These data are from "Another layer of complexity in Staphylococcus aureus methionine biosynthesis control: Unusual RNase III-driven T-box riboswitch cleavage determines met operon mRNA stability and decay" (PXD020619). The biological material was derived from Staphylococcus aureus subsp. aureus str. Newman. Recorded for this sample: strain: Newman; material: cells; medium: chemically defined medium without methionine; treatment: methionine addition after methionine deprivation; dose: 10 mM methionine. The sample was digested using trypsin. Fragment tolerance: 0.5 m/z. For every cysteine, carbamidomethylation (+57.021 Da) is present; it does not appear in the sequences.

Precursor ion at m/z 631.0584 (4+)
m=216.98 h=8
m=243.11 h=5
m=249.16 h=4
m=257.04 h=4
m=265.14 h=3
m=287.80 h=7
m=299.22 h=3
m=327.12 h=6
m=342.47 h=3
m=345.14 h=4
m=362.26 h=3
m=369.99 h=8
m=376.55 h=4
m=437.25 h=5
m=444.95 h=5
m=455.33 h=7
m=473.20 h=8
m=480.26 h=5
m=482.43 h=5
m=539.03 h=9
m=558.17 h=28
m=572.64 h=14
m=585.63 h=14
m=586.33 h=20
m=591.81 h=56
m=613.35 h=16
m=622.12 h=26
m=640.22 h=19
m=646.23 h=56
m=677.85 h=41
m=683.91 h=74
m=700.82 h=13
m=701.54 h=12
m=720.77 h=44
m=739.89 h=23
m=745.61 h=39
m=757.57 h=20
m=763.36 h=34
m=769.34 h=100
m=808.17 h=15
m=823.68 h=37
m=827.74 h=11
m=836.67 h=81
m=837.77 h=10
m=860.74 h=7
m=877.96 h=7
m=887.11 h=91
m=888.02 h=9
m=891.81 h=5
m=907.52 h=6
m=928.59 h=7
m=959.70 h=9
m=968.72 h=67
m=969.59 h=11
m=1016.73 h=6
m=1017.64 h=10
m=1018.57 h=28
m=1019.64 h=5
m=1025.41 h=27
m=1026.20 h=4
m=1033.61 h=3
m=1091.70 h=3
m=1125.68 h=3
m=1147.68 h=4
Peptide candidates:
1) TDAGQIYTGTICLHETSVHVYR (confident, 99%)
Formula: C109H169N31O36S
Calculated mass: 2520.2067 Da
Matched intensity: 63%
Cleavages seen: 11 of 21
Order taken from the database: T1-D2, T10-I11, C12-V18, V20-R22
Fragment assignments:
216.98  b2
287.80  y4++
327.12  b4-H2O
345.14  b4
437.25  y3
455.33  b5-H2O
473.20  b5
539.03  y13+++
558.17  y14+++ or a6
586.33  b6
591.81  y15+++
646.23  y16+++
683.91  y17+++
700.82  y11++
745.61  y19+++
757.57  y12++ or b14-H2O++
769.34  y20+++
808.17  y13++
836.67  y14++
877.96  y15-H2O++
887.11  y15++
907.52  b9
959.70  y16-H2O++
968.72  y16++
1025.41  y17++